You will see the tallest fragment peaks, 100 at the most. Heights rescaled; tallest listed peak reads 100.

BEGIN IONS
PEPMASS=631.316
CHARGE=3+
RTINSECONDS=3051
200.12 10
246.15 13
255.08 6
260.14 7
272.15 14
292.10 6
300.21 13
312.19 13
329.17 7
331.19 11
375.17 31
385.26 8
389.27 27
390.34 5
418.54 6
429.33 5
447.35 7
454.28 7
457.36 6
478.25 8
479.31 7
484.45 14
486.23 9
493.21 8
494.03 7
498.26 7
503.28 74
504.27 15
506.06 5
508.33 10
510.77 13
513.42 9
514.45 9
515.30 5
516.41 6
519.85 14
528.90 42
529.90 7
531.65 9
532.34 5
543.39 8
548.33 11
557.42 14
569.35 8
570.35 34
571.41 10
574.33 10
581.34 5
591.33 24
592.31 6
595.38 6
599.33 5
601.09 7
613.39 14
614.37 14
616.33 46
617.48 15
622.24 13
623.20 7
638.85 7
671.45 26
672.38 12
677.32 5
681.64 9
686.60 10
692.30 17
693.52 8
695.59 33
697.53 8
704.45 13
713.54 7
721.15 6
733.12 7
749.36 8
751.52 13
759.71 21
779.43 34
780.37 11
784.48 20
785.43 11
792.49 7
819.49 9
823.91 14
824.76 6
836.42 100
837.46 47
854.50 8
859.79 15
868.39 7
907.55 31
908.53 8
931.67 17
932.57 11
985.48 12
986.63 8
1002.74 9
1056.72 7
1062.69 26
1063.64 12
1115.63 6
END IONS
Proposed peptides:
  YGHVNN(+0.98)VSLAGYLQEAR, more likely than not
  YGHVN(+0.98)NVSLAGYLQEAR, less likely
Matched peaks (top candidate): y_7 at 836.42; y_4 at 503.28; y_7+i at 837.46; y_5 at 616.33; b_10^2 at 528.90; y_6 at 779.43; b_13^2 at 695.59; y_3 at 375.17; y_8 at 907.55; y_4+i at 504.27; y_5+i at 617.48; b_10-H2O^2 at 519.85; b_15^2 at 823.91; b_11^2 at 557.42; y_2 at 246.15; y_9^2 at 510.77; b_9 at 985.48; b_11-H2O^2 at 548.33; y_6+i at 780.37; y_4-NH3 at 486.23; b_9+i at 986.63; b_9^2 at 493.21; y_8+i at 908.53; b_12^2 at 638.85; y_8^2 at 454.28; b_4 at 457.36; y_5-NH3 at 599.33

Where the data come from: The specimen is from Cutibacterium granulosum DSM 20700. Protease used: trypsin. Instrument and fragmentation method: Orbitrap Fusion Lumos, CID. Expect fragment mass errors of up to 0.5 m/z.